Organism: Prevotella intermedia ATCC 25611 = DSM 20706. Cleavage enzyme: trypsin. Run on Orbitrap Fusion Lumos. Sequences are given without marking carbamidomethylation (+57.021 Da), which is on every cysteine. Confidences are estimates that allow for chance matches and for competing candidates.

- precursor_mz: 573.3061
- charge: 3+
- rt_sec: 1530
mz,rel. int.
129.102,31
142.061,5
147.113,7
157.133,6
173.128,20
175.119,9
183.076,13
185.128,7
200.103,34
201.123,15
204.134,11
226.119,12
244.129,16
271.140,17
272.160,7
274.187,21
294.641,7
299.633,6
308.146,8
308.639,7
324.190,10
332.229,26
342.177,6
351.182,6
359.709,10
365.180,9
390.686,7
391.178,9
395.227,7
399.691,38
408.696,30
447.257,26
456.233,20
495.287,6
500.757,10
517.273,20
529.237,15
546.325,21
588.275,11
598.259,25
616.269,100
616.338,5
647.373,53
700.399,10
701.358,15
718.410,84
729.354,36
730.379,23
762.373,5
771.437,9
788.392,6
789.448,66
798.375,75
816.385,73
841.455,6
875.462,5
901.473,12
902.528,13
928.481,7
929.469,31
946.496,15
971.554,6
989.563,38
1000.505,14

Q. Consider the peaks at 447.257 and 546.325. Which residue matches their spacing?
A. Spacing 99.068 -> valine (V), residue mass 99.068.

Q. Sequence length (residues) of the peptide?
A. Peptide length = 16 residues.

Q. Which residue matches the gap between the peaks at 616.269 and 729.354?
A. The residue mass of leucine or isoleucine (L/I) is 113.084, which matches the gap of 113.085.

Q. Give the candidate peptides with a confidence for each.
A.
* REENSISLAATVDKGK - 99%

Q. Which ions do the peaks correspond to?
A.
| m/z | ion |
|---|---|
| 129.10 | y1-18 |
| 147.11 | y1 |
| 157.13 | internal LA-28 |
| 173.13 | internal SI-28 |
| 185.13 | internal LA |
| 201.12 | internal SI |
| 204.13 | y2 |
| 244.13 | internal DK |
| 272.16 | internal SLA |
| 299.63 | b5-18(2+) |
| 308.64 | b5(2+) |
| 324.19 | y6(2+) |
| 332.23 | y3 |
| 359.71 | y7(2+) |
| 365.18 | b6(2+) |
| 395.23 | y8(2+) |
| 399.69 | b7-18(2+) |
| 408.70 | b7(2+) |
| 447.26 | y4 |
| 456.23 | b8-18(2+) |
| 495.29 | y10(2+) |
| 500.76 | b9(2+) |
| 529.24 | b4 |
| 546.33 | y5 |
| 588.28 | a5 |
| 598.26 | b5-18 |
| 616.27 | b5 |
| 647.37 | y6 |
| 700.40 | y7-18 |
| 701.36 | a6 |
| 718.41 | y7 |
| 729.35 | b6 |
| 771.44 | y8-18 |
| 788.39 | a7 |
| 789.45 | y8 |
| 798.38 | b7-18 |
| 816.39 | b7 |
| 901.47 | a8 |
| 902.53 | y9 |
| 929.47 | b8 |
| 971.55 | y10-18 |
| 989.56 | y10 |
| 1000.51 | b9 |